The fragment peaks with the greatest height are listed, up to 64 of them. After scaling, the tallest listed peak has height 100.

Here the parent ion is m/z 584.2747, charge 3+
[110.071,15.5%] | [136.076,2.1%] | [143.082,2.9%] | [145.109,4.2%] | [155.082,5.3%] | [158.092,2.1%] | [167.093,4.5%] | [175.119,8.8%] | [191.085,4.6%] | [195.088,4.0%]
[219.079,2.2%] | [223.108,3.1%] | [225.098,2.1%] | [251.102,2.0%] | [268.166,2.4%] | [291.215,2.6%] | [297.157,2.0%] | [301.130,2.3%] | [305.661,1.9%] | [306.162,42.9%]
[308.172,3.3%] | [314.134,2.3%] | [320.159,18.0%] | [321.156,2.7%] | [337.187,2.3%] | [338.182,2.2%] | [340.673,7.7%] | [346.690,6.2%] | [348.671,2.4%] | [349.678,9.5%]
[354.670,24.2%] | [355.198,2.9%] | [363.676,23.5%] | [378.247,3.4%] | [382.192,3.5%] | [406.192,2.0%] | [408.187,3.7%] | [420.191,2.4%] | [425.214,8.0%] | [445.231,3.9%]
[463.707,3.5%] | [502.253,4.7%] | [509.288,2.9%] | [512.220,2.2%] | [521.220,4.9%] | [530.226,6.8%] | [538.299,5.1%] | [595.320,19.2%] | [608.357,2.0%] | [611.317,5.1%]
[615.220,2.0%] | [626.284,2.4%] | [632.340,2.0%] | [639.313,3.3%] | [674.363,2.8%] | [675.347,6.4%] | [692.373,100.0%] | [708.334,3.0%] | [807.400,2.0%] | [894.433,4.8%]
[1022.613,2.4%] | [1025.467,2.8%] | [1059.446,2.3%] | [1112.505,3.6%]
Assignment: [+144.1021]-YHGHSMSDPGISYR
Confidence: 0.99
Alternatives: none close
Modified residues: an iTRAQ 4-plex tag on the N-terminus; Calculated mass: 1749.8015 Da; Error: +0.4 ppm; Intensity explained: 77%; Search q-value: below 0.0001; From protein: Pyruvate dehydrogenase E1 component subunit alpha, testis-specific form, mitochondrial (Pdha2, P35487); Location: 290-303
Matched peaks: y1 at 175.119, y2 at 338.182, y3 at 425.214, y4 at 538.299, y5 at 595.320, y6 at 692.373, y6^2 at 346.690, y7 at 807.400, y8 at 894.433, y9 at 1025.467, y10 at 1112.505, b1 at 308.172, b2 at 445.231, b3 at 502.253, b4 at 639.313, b4^2 at 320.159, b5^2 at 363.676, b8 at 1059.446, b8^2 at 530.226, y1-NH3 at 158.092, y2-NH3 at 321.156, y3-NH3 at 408.187, y6-H2O at 674.363, y6-NH3 at 675.347, b5-H2O at 708.334, b5-H2O^2 at 354.670, b6-H2O^2 at 420.191, b7-H2O^2 at 463.707, b8-H2O^2 at 521.220, a4 at 611.317, int PG at 155.082, int HG-CO at 167.093, int SM-CO at 191.085, int HG at 195.088, int SM at 219.079, int SY-CO at 223.108, int HS at 225.098, int SY at 251.102, int PGI at 268.166, int PGIS at 355.198, imm H at 110.071, imm Y at 136.076, intact tag at 145.109

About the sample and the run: The biological material was derived from Mus musculus. The sample: material: sperm; itraq mix: Cmtm4 knockout and wild type. Proteins were cut into peptides with trypsin. The spectra were recorded on Q Exactive.